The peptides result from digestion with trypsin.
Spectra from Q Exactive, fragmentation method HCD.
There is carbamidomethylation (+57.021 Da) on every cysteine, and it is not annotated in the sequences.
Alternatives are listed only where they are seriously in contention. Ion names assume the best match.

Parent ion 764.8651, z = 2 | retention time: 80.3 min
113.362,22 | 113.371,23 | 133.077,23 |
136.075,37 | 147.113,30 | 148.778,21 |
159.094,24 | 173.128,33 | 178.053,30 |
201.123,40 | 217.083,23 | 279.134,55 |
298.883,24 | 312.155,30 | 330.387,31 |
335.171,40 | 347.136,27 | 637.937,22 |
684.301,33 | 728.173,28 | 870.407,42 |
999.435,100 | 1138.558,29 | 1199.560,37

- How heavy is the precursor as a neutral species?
  1527.716 Da, i.e. (m/z − 1.00728) × 2.

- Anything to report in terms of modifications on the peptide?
  Yes, report oxidation on M10.

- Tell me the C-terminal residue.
  The residue is lysine (K).

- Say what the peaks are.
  {"y8": 999.44, "y7": 870.41, "b2": 201.12, "y10": 1199.56, "a2": 173.13, "y5": 684.30, "b3-H2O": 312.16, "y1": 147.11, "int(SE)": 217.08}

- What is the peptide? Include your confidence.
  {"LSESIESVNM[Oxidation]FEK": 0.99}

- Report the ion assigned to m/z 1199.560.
  Assignment for m/z 1199.560: y10, i.e. the last 10 residues (SIESVNMFEK), charge 1+.

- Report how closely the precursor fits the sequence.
  Referenced to the computed m/z of 764.8636, the error is +1.9 ppm.